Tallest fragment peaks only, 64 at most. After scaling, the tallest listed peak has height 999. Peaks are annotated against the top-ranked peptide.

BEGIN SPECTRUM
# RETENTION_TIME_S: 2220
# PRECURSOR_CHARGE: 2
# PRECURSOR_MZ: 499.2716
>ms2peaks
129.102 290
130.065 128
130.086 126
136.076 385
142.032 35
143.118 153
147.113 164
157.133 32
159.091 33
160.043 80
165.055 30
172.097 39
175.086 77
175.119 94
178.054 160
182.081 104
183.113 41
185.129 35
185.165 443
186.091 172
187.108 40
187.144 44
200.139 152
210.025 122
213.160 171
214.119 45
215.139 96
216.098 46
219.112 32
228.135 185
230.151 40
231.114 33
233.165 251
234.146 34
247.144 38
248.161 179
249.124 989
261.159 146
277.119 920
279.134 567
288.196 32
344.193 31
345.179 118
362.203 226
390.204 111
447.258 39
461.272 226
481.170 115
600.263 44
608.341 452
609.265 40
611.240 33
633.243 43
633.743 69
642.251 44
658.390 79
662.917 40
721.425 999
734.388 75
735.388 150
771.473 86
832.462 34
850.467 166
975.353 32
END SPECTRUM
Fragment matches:
y1+ 147.11
y2+ 248.16
y3+ 362.20
y4+ 461.27
y5+ 608.34
y6+ 721.43
y7+ 850.47
b2+ 277.12
b3+ 390.20
y1-H2O+ 129.10
y1-NH3+ 130.09
y2-H2O+ 230.15
y3-H2O+ 344.19
y3-NH3+ 345.18
y7-H2O+ 832.46
a2+ 249.12
int(VN) 214.12
int(NT) 216.10
int(LF-CO) 233.17
int(FV) 247.14
int(LF) 261.16
Sequence: FELFVNTK
Confidence in the match: firm
Competing matches: nothing close
Calculated monoisotopic mass: 996.5280 Da; Backbone bonds with an ion: 7 of 7; Source protein: Lysine--tRNA ligase (lysS, Q54TY4); Neutral mass: 996.529 Da

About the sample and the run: Organism: Dictyostelium discoideum. Experimental condition: strain: AX3; genotype: wild type; treatment: immunoprecipitation with anti-O-Ser-fucose antibody; extract: anti-FOS immunoprecipitate. Enzymatic digestion was performed using trypsin. The spectra come from Q Exactive Plus, and fragmentation was by HCD.